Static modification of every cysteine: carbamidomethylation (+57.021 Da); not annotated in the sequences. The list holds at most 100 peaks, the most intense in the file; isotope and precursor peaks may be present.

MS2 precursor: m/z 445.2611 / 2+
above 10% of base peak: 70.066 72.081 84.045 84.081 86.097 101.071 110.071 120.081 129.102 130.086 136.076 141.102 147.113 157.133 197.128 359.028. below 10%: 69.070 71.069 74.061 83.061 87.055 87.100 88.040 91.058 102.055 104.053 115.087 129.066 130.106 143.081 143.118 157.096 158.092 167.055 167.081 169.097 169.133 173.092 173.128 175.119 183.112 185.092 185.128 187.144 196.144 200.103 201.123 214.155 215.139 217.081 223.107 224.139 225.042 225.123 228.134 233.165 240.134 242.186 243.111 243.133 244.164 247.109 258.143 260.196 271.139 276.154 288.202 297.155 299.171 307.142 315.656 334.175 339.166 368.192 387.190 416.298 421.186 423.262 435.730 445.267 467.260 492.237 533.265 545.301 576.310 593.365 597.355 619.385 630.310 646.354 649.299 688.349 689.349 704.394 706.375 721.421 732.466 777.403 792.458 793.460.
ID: PAQAVYLK - 90%
Modified residues: none
Calculated monoisotopic mass: 888.5069 Da
Matched intensity: 59%
Backbone bonds with an ion: 7 of 7
Protein's organism: Mytilus edulis
Fragment ions:
147.113  y1
260.196  y2
423.262  y3
593.365  y5
721.421  y6
792.458  y7
169.097  b2
297.155  b3
368.192  b4
467.260  b5
129.102  y1-18
130.086  y1-17
242.186  y2-18
704.394  y6-17
141.102  a2
200.103  int AQ
271.139  int AQA
299.171  int QAV
334.175  int AVY
70.066  Imm-P
72.081  Imm-V
84.045  Imm-Q-17
84.081  Imm-K-17
86.097  Imm-L/I
101.071  Imm-Q
136.076  Imm-Y
71.069  Imm-P iso1
87.100  Imm-L/I iso1
130.106  y1-18 iso1
793.460  y7 iso1

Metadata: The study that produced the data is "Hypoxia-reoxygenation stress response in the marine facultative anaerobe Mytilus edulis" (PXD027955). organism=Mytilus edulis. The study tests how isolated mitochondria of the blue mussel respond to acute hypoxia-reoxygenation stress (10 min anoxia then 15 min reoxygenation) compared with normoxic controls. Enriched mitochondrial phosphoproteins were analysed by label-free LC-MS/MS in five biological replicates per condition. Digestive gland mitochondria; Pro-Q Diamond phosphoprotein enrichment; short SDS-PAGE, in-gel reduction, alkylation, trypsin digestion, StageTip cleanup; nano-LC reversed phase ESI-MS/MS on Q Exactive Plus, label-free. The sample: material: digestive gland mitochondria; extract: phosphoprotein enrichment; treatment: hypoxia-reoxygenation (10 min anoxia, 15 min reoxygenation). Enzymatic digestion was performed using trypsin.